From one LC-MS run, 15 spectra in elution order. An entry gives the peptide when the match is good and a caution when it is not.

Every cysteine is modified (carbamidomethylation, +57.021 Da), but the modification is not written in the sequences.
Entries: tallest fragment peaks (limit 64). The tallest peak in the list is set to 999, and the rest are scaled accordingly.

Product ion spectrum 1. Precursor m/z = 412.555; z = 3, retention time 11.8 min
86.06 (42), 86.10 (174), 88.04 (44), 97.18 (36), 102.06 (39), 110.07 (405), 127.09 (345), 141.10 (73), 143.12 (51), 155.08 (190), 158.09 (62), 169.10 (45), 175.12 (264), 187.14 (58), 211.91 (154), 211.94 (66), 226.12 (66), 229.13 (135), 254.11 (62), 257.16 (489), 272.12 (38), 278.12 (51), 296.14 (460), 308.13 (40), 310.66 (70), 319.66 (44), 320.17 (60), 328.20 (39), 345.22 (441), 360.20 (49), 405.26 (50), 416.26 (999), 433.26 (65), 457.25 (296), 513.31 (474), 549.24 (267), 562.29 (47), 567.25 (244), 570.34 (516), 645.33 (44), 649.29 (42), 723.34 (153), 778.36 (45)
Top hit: none found

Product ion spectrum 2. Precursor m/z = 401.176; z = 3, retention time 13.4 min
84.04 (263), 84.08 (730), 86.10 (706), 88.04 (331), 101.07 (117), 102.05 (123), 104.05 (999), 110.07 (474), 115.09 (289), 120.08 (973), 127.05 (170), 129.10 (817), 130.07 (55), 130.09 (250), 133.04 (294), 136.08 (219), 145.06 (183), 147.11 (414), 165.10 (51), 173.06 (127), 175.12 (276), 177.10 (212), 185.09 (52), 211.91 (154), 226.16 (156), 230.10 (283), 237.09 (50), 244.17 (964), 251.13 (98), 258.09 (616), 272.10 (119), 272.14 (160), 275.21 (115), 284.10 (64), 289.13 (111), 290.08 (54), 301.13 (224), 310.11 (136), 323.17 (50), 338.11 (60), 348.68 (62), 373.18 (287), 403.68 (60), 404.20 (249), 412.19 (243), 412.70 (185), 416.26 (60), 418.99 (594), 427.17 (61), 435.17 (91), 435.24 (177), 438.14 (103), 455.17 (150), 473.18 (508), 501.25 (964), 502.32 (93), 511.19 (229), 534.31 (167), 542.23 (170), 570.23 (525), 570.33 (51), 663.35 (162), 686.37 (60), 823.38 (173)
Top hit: YHGDPMPCPK, probability 99%
Assigned peaks: 147.11: y1, 244.17: y2, 404.20: y3, 501.25: y4, 251.13: y4++, 301.13: b2, 473.18: b4, 237.09: b4++, 570.23: b5, 129.10: y1-H2O, 130.09: y1-NH3, 226.16: y2-H2O, 455.17: b4-H2O, 542.23: a5, 310.11: int. HGD, 84.08: imm K-NH3, 88.04: imm D, 104.05: imm M, 110.07: imm H, 133.04: imm C(cam), 136.08: imm Y

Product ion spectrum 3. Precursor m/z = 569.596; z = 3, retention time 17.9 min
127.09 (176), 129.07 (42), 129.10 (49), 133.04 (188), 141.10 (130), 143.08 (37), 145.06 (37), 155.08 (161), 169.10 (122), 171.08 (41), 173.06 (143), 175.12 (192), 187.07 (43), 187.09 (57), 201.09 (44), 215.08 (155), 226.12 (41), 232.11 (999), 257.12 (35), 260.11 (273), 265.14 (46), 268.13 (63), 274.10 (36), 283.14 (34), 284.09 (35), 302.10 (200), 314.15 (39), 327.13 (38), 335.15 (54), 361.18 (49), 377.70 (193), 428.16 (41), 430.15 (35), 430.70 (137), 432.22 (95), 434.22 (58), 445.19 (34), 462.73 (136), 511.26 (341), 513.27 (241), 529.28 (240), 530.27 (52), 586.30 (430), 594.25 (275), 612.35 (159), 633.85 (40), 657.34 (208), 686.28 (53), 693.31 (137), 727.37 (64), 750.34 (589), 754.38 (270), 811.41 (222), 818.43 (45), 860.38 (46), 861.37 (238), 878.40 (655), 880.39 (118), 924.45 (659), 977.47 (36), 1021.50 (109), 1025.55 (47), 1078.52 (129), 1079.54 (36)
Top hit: none found
Seems to contain ions of: CVQGVCVCR, 2+, precursor 569.25. Ions: 175.12: y1, 260.11: b2, 335.15: y2, 434.22: y3, 445.19: b4, 594.25: y4, 693.31: y5, 750.34: y6, 878.40: y7, 977.47: y8

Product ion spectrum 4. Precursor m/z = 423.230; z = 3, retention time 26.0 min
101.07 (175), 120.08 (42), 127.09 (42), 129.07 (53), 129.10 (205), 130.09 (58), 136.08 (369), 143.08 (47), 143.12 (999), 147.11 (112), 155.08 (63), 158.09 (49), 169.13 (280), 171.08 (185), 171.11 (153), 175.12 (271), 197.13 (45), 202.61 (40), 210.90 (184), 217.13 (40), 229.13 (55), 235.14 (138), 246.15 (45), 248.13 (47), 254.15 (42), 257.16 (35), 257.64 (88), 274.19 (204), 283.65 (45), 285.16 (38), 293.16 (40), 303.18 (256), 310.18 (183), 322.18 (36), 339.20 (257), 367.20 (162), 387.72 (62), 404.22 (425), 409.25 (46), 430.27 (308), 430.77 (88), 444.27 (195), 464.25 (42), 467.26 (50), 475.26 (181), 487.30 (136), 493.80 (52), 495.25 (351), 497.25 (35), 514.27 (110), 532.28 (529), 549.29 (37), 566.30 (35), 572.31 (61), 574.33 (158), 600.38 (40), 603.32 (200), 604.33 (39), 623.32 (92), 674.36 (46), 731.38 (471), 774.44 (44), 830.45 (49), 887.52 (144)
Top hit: QLPPSAATVNNR, probability 90%
Assigned peaks: 175.12: y1, 603.32: y5, 674.36: y6, 339.20: b3, 158.09: y1-NH3, 293.16: y5-H2O++, 322.18: b3-NH3, 101.07: a1
Further peaks fit a co-eluting peptide: VGGHLRPGIVQSGGVVR, 4+, precursor 422.75. Ions: 274.19: y2, 487.30: y5, 574.33: y6, 774.44: b8, 887.52: b9

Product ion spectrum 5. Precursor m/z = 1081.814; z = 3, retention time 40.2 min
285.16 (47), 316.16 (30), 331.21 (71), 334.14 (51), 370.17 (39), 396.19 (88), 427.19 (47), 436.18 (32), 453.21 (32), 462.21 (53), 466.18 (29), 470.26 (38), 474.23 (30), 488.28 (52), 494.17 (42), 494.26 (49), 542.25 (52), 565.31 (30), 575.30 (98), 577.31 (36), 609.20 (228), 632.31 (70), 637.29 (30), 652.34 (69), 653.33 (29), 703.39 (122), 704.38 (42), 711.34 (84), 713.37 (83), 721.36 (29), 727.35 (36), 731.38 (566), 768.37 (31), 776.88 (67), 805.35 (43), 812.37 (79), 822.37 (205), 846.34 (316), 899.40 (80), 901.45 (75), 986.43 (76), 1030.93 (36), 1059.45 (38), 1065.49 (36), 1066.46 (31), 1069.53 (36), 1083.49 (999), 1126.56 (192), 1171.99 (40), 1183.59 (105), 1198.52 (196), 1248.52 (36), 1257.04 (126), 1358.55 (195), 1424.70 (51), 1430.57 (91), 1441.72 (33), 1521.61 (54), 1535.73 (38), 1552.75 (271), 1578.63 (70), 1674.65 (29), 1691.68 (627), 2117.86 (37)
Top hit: none found

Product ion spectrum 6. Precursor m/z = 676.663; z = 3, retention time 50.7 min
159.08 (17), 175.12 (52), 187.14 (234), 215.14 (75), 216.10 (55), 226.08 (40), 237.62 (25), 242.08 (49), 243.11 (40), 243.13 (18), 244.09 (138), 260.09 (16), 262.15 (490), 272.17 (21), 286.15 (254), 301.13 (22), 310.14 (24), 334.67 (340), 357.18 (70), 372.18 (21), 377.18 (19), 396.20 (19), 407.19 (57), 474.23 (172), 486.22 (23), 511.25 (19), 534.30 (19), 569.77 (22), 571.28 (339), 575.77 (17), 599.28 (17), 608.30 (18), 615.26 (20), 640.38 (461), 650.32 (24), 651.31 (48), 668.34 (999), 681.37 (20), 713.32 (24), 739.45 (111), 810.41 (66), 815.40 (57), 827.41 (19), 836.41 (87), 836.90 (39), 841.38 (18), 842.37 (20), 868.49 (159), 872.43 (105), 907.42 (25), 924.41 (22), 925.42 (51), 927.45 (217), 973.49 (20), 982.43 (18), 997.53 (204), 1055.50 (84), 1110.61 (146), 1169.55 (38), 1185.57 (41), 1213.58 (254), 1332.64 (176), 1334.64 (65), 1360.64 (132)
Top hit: unassigned

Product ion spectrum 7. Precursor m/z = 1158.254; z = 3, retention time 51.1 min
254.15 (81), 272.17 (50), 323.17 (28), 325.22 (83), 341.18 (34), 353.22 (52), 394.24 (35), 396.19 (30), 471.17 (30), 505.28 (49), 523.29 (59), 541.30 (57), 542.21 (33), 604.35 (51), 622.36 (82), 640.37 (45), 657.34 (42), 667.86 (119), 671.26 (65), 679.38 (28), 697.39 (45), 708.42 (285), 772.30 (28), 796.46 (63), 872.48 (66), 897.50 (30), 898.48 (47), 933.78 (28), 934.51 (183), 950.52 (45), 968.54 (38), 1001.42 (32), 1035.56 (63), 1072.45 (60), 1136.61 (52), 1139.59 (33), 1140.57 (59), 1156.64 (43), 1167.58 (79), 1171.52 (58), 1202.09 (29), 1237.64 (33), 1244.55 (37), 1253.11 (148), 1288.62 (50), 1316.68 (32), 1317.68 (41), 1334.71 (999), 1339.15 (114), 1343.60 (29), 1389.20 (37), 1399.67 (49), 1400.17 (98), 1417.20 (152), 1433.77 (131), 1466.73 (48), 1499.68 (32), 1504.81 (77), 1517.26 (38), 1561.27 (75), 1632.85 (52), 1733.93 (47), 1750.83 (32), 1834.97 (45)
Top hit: VGPVSTVGVTAPEDEAETTQAVPTTTPEPPNKPR, probability 99%
Assigned peaks: 272.17: y2, 708.42: y6, 934.51: y8, 1035.56: y9, 1136.61: y10, 1237.64: y11, 1334.71: y12, 667.86: y12++, 1433.77: y13, 1504.81: y14, 1632.85: y15, 1733.93: y16, 1834.97: y17, 1253.11: y23++, 1288.62: y24++, 1339.15: y25++, 1417.20: y27++, 1466.73: y28++, 1517.26: y29++, 254.15: b3, 353.22: b4, 541.30: b6, 640.37: b7, 697.39: b8, 796.46: b9, 897.50: b10, 968.54: b11, 1316.68: y12-H2O, 1317.68: y12-NH3, 523.29: b6-H2O, 622.36: b7-H2O, 679.38: b8-H2O, 950.52: b11-H2O, 325.22: a4, 341.18: int. GPVS, 471.17: int. PEDE, 542.21: int. PEDEA, 671.26: int. PEDEAE

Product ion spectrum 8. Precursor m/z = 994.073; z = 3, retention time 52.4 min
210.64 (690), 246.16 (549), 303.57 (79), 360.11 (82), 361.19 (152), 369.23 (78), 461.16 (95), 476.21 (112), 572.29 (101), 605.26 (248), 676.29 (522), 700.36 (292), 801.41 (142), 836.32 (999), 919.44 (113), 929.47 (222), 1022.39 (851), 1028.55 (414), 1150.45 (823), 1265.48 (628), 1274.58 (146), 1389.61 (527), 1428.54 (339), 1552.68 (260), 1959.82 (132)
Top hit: GRLNMQTGATEDDYYDGAWCAEDDAR, probability 99%
Assigned peaks: 246.16: y2, 361.19: y3, 476.21: y4, 605.26: y5, 676.29: y6, 836.32: y7, 1022.39: y8, 1150.45: y10, 1265.48: y11, 1428.54: y12, 572.29: b5, 700.36: b6, 801.41: b7, 929.47: b9, 1274.58: b12, 1389.61: b13, 1552.68: b14, 360.11: int. EDD

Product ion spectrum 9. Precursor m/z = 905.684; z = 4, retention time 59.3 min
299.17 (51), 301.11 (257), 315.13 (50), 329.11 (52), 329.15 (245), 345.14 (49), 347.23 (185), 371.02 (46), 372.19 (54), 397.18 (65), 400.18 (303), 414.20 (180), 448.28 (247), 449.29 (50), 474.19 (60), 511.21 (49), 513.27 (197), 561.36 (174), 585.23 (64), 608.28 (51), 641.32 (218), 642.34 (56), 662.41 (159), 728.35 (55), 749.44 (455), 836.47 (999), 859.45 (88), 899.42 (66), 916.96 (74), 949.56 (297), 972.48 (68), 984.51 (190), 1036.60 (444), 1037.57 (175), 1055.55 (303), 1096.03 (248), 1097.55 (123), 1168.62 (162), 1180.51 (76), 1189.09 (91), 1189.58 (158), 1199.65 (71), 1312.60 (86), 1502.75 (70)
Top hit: VDNALQSGNSQESVTEQDSKDSTYSLSSTLTLSK, probability 99%
Assigned peaks: 347.23: y3, 448.28: y4, 561.36: y5, 662.41: y6, 749.44: y7, 836.47: y8, 949.56: y9, 1036.60: y10, 1199.65: y11, 1502.75: y14, 859.45: y16++, 916.96: y17++, 1096.03: y20++, 1189.09: y22++, 329.15: b3, 400.18: b4, 513.27: b5, 641.32: b6, 728.35: b7, 899.42: b9, 642.34: y12-NH3++, 972.48: y18-NH3++, 372.19: a4, 299.17: int. NAL, 301.11: int. DNA, 345.14: int. SQE, 414.20: int. DNAL

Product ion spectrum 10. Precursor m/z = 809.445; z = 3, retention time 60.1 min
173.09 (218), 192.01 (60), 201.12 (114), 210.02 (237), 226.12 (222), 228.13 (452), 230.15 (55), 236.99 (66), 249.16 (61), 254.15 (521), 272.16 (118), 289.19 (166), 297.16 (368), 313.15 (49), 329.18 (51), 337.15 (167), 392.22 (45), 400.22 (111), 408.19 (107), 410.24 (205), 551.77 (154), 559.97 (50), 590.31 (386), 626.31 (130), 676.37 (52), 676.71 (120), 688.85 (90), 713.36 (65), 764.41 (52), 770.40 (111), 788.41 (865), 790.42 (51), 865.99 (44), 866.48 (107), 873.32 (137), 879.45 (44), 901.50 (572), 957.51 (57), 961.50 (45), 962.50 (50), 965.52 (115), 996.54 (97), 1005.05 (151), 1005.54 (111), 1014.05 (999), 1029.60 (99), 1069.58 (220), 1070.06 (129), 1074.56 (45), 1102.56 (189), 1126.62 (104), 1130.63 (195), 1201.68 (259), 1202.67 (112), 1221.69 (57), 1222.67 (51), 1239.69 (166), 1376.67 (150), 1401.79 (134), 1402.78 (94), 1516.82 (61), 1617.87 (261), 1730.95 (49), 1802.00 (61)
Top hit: ATVQPQAITDSLATKLPTPTGSTK, probability 99%
Assigned peaks: 392.22: y4, 590.31: y6, 788.41: y8, 901.50: y9, 1029.60: y10, 1130.63: y11, 1201.68: y12, 1401.79: y14, 1516.82: y15, 1617.87: y16, 1730.95: y17, 865.99: y17++, 1802.00: y18, 965.52: y19++, 1014.05: y20++, 173.09: b2, 272.16: b3, 400.22: b4, 230.15: y2-H2O, 770.40: y8-H2O, 1005.05: y20-H2O++, 1005.54: y20-NH3++, 1069.58: y21-NH3++, 254.15: b3-H2O, 201.12: int. TV, 226.12: int. QP, 228.13: int. VQ, 297.16: int. PQA, 329.18: int. TVQ, 410.24: int. PQAI, 626.31: int. PQAITD

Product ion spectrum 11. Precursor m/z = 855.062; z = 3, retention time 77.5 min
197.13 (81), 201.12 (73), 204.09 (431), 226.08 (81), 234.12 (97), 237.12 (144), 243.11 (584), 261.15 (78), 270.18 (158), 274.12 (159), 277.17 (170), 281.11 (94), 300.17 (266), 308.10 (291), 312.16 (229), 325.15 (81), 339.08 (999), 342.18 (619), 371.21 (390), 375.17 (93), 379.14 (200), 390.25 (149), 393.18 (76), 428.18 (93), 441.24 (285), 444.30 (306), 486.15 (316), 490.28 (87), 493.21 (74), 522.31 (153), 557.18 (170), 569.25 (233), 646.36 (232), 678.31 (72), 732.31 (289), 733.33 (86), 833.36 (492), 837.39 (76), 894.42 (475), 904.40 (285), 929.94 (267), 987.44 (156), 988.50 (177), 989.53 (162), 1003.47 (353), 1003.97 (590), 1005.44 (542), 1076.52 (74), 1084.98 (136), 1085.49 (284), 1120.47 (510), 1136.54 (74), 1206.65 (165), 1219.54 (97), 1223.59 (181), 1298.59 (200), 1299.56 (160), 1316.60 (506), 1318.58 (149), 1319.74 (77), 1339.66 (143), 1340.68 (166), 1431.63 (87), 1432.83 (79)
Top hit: NQVVLTMTNMDPVDTATYYCAR, probability 99%
Assigned peaks: 569.25: y4, 732.31: y5, 833.36: y6, 904.40: y7, 1005.44: y8, 1120.47: y9, 1219.54: y10, 1316.60: y11, 1431.63: y12, 243.11: b2, 342.18: b3, 441.24: b4, 987.44: y8-H2O, 1298.59: y11-H2O, 1299.56: y11-NH3, 226.08: b2-NH3, 325.15: b3-NH3, 312.16: int. DPV, 428.18: int. TYY

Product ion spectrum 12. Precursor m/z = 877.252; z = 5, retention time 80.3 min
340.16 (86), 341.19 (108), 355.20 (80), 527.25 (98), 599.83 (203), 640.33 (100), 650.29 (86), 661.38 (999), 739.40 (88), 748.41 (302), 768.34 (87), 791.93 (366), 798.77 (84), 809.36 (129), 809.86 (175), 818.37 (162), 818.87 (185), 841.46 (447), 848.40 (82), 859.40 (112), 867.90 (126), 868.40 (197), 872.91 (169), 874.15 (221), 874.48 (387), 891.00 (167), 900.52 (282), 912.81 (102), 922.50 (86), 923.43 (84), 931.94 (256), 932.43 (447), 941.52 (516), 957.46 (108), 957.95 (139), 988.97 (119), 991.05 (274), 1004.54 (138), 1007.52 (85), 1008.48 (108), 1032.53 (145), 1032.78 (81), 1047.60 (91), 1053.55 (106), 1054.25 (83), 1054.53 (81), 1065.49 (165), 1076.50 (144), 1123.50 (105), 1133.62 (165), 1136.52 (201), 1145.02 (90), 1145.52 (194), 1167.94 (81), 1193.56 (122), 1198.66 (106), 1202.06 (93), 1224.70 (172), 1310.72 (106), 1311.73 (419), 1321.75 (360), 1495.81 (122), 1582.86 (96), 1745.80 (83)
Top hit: QQTPDKPSPNMFYIDPEKGDIVTVVSPALLDRETLENPK, probability 90%
Assigned peaks: 1495.81: y13, 748.41: y13++, 1582.86: y14, 791.93: y14++, 841.46: y15++, 891.00: y16++, 941.52: y17++, 991.05: y18++, 1047.60: y19++, 1133.62: y21++, 798.77: y22+++, 1310.72: y24++, 874.15: y24+++, 1004.54: y27+++, 1053.55: y28+++, 1145.02: b20++, 341.19: y3-NH3, 739.40: y13-H2O++, 340.16: b3-H2O, 1076.50: b10-NH3, 1745.80: b15-NH3, 872.91: b15-H2O++, 1136.52: b20-NH3++, 355.20: int. PEK, 527.25: int. PEKGD, 640.33: int. PEKGDI, 1145.52: b20++ 13C

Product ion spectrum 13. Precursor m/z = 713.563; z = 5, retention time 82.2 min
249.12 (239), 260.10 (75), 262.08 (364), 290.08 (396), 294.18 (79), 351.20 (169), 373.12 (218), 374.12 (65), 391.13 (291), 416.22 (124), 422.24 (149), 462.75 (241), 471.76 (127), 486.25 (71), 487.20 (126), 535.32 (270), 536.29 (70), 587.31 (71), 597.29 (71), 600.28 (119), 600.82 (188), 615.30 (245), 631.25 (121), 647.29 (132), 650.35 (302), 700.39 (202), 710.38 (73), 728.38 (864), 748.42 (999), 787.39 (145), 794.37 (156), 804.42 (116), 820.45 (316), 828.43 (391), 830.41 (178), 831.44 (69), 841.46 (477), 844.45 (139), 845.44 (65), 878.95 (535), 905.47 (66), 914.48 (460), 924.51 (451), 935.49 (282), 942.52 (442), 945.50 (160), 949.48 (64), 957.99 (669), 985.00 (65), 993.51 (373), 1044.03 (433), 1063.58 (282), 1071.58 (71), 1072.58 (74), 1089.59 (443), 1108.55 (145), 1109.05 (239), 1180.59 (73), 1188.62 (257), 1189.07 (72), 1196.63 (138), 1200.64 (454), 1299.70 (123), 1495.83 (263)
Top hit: KIEDELITFVCETASATCPVVHKDGIDLAGFK, probability 99%
Assigned peaks: 294.18: y2, 351.20: y3, 422.24: y4, 535.32: y5, 650.35: y6, 820.45: y8, 935.49: y9, 1063.58: y10, 1200.64: y11, 600.82: y11++, 1299.70: y12, 1495.83: y14, 748.42: y14++, 828.43: y15++, 878.95: y16++, 914.48: y17++, 957.99: y18++, 993.51: y19++, 1044.03: y20++, 1108.55: y21++, 486.25: b4, 615.30: b5, 728.38: b6, 841.46: b7, 942.52: b8, 471.76: b8++, 1089.59: b9, 905.47: y17-H2O++, 949.48: y18-NH3++, 985.00: y19-NH3++, 597.29: b5-H2O, 710.38: b6-H2O, 924.51: b8-H2O, 462.75: b8-H2O++, 1071.58: b9-H2O, 536.29: b9-H2O++, 700.39: a6, 249.12: int. TF, 260.10: int. VC, 262.08: int. TC, 290.08: int. CE, 373.12: int. CET-H2O, 374.12: int. EDE, 391.13: int. CET, 487.20: int. IEDE, 1072.58: b9-H2O 13C, 1109.05: y21++ 13C

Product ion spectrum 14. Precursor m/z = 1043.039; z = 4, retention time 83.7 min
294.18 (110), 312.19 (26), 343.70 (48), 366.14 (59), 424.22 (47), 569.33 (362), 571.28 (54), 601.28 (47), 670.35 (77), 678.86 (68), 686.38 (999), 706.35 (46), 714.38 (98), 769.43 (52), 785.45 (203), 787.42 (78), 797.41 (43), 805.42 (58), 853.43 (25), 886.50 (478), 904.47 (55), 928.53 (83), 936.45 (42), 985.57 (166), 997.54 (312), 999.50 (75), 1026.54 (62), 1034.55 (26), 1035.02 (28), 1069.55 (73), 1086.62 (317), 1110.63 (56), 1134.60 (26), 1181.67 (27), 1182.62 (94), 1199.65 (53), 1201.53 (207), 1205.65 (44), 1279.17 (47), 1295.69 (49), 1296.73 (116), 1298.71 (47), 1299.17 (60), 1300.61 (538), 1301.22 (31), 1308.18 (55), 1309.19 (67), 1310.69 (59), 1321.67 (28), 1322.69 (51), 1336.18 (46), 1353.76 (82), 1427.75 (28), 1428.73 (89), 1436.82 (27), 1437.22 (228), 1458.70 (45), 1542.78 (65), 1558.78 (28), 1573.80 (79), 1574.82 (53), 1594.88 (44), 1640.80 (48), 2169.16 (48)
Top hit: VTTVASHTSDSDVPSGVTEVVVKLFDSDPITVTVPVEVSR, probability 90%
Assigned peaks: 686.38: y6, 343.70: y6++, 785.45: y7, 886.50: y8, 985.57: y9, 1086.62: y10, 797.41: b8, 1201.53: b12, 601.28: b12++, 1300.61: b13, 1640.80: b17, 1035.02: b21++, 1336.18: b26++, 1437.22: b28++, 769.43: a8, 294.18: int. PIT-H2O, 312.19: int. PIT, 571.28: int. PSGVTE
Further peaks fit a co-eluting peptide: AVLTIDEKGTEAAGAMFLEAIPMSIPPEVK, 3+, precursor 1043.55. Ions: 569.33: y5, 997.54: y9, 1110.63: y10, 1181.67: y11, 1427.75: b15, 1558.78: b16

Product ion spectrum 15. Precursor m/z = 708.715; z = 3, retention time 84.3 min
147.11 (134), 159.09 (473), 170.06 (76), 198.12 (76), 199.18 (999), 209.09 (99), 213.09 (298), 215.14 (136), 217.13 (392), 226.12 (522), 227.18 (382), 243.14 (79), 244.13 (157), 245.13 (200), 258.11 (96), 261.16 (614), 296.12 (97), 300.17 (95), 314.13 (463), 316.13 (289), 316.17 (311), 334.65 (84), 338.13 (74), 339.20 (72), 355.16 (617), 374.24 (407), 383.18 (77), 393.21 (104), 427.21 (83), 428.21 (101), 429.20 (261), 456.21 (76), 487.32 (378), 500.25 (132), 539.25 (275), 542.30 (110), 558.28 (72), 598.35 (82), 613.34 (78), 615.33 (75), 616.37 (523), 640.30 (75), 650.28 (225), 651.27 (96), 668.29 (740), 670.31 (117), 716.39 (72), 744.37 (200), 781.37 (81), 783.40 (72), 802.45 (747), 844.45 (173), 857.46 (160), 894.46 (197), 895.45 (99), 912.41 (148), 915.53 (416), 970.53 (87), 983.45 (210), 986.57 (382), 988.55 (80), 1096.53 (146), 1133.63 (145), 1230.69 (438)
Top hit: ILPDTPQEPFALWEILNK, probability 99%
Assigned peaks: 147.11: y1, 261.16: y2, 374.24: y3, 487.32: y4, 616.37: y5, 802.45: y6, 915.53: y7, 986.57: y8, 1133.63: y9, 1230.69: y10, 227.18: b2, 894.46: b8, 244.13: y2-NH3, 598.35: y5-H2O, 300.17: y5-NH3++, 393.21: y6-NH3++, 199.18: a2, 198.12: int. PQ-CO, 213.09: int. PD, 217.13: int. PF-CO, 226.12: int. PQ, 245.13: int. PF, 258.11: int. QE, 296.12: int. PDT-H2O, 314.13: int. PDT, 316.13: int. WE, 316.17: int. PFA, 355.16: int. PQE, 456.21: int. TPQE, 500.25: int. ALWE, 539.25: int. PDTPQ, 542.30: int. LWEI, 615.33: int. PFALW, 668.29: int. PDTPQE, 670.31: int. PQEPFA, 744.37: int. PFALWE, 159.09: imm W

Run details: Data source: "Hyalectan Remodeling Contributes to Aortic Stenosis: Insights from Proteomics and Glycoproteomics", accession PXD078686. The sample was obtained from Homo sapiens. The sample: material: aortic valve leaflet; extract: 4 M guanidine hydrochloride extract (core matrisome), deglycosylated. The digest was prepared with trypsin. Instrument = Q Exactive HF; fragmentation = HCD.